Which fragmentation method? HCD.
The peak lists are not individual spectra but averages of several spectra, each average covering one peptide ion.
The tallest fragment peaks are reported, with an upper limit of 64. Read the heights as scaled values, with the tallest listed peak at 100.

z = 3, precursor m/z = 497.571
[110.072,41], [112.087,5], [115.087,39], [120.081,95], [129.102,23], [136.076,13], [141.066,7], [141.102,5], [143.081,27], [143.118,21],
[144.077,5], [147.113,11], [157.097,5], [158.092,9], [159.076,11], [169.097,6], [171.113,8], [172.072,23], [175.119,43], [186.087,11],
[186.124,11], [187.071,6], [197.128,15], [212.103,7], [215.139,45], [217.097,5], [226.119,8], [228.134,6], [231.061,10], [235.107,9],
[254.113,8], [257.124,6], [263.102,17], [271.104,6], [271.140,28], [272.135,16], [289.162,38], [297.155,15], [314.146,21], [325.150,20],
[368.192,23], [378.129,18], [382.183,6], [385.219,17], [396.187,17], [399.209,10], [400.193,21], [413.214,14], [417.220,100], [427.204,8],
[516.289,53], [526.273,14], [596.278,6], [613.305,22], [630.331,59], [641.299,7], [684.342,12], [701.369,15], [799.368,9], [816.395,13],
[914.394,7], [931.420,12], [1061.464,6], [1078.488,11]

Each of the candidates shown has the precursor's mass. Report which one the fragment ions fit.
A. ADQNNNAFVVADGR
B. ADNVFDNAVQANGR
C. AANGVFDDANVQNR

Chosen: C (AANGVFDDANVQNR). How many b and y ions match? 2 for A, 4 for B and 13 for C.

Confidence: firm, 99%
Assignments: 112.087 is imm(R-NH3), 115.087 is a2, 120.081 is imm(F), 129.102 is int GV-CO, 143.081 is b2, 144.077 is int NG-CO, 157.097 is int GV, 158.092 is y1-NH3, 159.076 is int DA-CO, 172.072 is int NG, 175.119 is y1, 186.087 is int AN, 187.071 is int DA, 228.134 is int VQ, 231.061 is int DD, 235.107 is int FD-CO, 257.124 is b3, 263.102 is int FD, 271.140 is int NGV, 272.135 is y2-NH3, 289.162 is y2, 314.146 is b4, 378.129 is int FDD, 385.219 is a5, 396.187 is b5-NH3, 399.209 is y3-H2O, 400.193 is y3-NH3, 413.214 is b5, 417.220 is y3, 516.289 is y4, 613.305 is y5-NH3, 630.331 is y5, 684.342 is y6-NH3, 701.369 is y6, 799.368 is y7-NH3, 816.395 is y7, 914.394 is y8-NH3, 931.420 is y8, 1061.464 is y9-NH3, 1078.488 is y9